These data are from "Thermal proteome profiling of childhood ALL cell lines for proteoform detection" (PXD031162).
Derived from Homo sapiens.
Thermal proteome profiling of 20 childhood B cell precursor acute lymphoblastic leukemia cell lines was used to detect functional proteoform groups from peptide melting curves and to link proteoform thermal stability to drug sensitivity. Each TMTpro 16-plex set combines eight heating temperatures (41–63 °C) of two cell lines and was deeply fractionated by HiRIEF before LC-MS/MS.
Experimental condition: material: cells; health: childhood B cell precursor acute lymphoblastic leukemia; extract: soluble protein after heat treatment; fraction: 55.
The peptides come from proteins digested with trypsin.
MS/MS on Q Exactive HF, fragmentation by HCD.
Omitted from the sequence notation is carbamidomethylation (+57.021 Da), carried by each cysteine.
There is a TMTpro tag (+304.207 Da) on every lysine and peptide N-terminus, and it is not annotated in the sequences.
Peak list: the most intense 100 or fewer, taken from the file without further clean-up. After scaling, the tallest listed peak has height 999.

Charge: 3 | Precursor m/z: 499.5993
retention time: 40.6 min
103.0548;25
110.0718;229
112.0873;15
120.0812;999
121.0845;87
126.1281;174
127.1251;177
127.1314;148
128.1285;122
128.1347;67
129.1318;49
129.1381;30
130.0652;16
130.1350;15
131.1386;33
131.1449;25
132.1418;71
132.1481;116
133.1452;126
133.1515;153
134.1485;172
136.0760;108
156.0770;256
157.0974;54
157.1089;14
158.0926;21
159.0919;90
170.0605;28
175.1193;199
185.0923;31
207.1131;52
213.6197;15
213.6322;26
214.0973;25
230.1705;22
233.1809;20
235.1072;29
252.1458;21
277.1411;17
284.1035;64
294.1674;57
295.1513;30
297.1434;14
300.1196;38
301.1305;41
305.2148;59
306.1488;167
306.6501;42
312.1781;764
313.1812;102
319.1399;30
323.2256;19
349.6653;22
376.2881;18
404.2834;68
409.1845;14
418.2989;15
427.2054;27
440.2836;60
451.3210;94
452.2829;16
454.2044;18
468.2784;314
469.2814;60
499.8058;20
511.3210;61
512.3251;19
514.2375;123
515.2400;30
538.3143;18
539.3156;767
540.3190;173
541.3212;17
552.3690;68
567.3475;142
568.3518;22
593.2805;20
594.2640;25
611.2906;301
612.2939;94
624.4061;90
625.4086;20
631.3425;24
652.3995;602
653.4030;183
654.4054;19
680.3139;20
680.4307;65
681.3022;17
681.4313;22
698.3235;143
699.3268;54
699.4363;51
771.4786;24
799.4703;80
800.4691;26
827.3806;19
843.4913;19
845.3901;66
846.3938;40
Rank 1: YALFSPSDHR (prob. 99%)
PTMs: only the fixed ones; Precursor error: +1.1 ppm; Bond coverage: 9 of 9; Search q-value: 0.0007; Measured neutral mass: 1495.776 Da; Order taken from the database: none
Fragment annotation: 110.07 is imm H | 112.09 is imm R-NH3 | 120.08 is imm F | 121.08 is imm F 13C | 126.13 is tag reporter | 127.13 is tag reporter | 127.13 is tag reporter | 128.13 is tag reporter | 128.13 is tag reporter | 129.13 is tag reporter | 129.14 is tag reporter | 130.14 is tag reporter | 131.14 is tag reporter | 131.14 is tag reporter | 132.14 is tag reporter | 132.15 is tag reporter | 133.15 is tag reporter | 133.15 is tag reporter | 134.15 is tag reporter | 136.08 is imm Y | 157.10 is int. SP-CO | 157.11 is y1-H2O | 158.09 is y1-NH3 | 175.12 is y1 | 185.09 is int. SP | 207.11 is int. FS-CO | 235.11 is int. FS | 294.17 is y2-H2O | 295.15 is y2-NH3 | 297.14 is y5-H2O++ | 300.12 is int. PSD | 305.21 is intact tag | 306.15 is y5++ | 306.65 is y5++ 13C | 312.18 is y2 | 313.18 is y2 13C | 349.67 is y6++ | 427.21 is y3 | 440.28 is a1 | 468.28 is b1 | 469.28 is b1 13C | 511.32 is a2 | 512.33 is a2 13C | 514.24 is y4 | 515.24 is y4 13C | 539.32 is b2 | 540.32 is b2 13C | 541.32 is b2 13C2 | 593.28 is y5-H2O | 594.26 is y5-NH3 | 611.29 is y5 | 612.29 is y5 13C | 624.41 is a3 | 625.41 is a3 13C | 652.40 is b3 | 653.40 is b3 13C | 654.41 is b3 13C2 | 680.31 is y6-H2O | 681.30 is y6-NH3 | 698.32 is y6 | 699.33 is y6 13C | 771.48 is a4 | 799.47 is b4 | 800.47 is b4 13C | 827.38 is y7-H2O | 845.39 is y7 | 846.39 is y7 13C